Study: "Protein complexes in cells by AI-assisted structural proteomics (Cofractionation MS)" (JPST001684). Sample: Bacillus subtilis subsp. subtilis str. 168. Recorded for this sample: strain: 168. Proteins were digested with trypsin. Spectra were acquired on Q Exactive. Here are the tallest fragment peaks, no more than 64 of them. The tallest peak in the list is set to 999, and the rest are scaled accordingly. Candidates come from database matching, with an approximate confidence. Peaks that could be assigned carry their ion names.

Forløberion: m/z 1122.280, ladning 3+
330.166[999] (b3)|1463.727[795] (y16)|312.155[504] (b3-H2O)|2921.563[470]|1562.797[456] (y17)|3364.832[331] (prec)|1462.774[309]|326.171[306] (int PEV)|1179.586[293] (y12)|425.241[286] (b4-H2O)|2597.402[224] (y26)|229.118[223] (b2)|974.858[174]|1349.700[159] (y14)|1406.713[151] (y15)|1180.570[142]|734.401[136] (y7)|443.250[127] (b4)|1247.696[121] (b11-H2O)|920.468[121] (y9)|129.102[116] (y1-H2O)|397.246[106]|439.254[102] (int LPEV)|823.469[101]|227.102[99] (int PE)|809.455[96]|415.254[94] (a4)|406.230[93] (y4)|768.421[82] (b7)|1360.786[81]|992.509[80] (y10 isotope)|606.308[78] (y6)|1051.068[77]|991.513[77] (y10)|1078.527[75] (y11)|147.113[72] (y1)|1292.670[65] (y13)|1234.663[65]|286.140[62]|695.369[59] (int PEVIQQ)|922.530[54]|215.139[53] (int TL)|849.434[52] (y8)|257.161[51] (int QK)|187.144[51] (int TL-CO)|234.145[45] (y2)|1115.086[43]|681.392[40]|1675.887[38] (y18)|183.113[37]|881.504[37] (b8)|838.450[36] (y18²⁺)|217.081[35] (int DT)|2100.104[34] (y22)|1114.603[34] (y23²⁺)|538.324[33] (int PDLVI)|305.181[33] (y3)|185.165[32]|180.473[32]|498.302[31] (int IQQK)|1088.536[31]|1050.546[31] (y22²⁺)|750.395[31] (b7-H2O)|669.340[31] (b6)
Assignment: LDTLPEVIQQKPDLVIVGGGITSAADKAETASK [almost certain, 99%]
Modified residues: none
Molecular formula: C147H250N38O51
Theoretical neutral mass: 3363.8137 Da
Explained intensity: 78%
Backbone bonds with an ion: 25 of 32
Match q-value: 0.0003
From protein: 3-hexulose-6-phosphate synthase (hxlA, P42405)
Precursor neutral mass: 3363.818 Da